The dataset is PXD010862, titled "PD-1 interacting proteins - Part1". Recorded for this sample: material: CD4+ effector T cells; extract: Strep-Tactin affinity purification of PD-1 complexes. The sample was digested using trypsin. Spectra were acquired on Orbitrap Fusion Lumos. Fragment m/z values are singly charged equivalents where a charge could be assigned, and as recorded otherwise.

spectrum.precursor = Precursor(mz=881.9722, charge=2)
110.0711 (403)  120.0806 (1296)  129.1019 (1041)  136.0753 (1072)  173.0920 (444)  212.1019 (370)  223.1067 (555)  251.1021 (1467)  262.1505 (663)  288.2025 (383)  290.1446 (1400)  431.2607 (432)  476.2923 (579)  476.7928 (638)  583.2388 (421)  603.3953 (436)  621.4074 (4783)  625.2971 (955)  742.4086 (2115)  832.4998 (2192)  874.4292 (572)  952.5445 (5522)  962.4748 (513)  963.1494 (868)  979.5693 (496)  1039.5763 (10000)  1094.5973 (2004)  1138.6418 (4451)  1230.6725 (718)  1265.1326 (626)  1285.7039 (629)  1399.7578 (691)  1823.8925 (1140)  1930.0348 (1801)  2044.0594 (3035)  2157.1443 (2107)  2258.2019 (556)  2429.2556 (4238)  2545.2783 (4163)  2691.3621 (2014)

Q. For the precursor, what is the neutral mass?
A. 1761.930 Da, i.e. (m/z − 1.00728) × 2.

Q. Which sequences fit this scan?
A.
#1 SYLNFVSPLPDVVGQK: high, 99%

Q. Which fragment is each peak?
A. {"y4": 431.26, "y7": 742.41, "y9": 952.54, "y10": 1039.58, "y11": 1138.64, "y12": 1285.70, "y13": 1399.76, "b2": 251.10, "b5": 625.30, "y1-H2O": 129.10, "a2": 223.11, "immonium F": 120.08, "immonium Y": 136.08}

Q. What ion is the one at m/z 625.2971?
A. For m/z 625.2971, the assignment is b5: the first 5 residues (SYLNF), charge 1+.

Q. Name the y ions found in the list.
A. y4, y7, y9, y10, y11, y12 and y13.

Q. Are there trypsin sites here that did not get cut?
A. None.

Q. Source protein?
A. Zinc finger protein 281 (Znf281, Q99LI5), residues 475 to 490.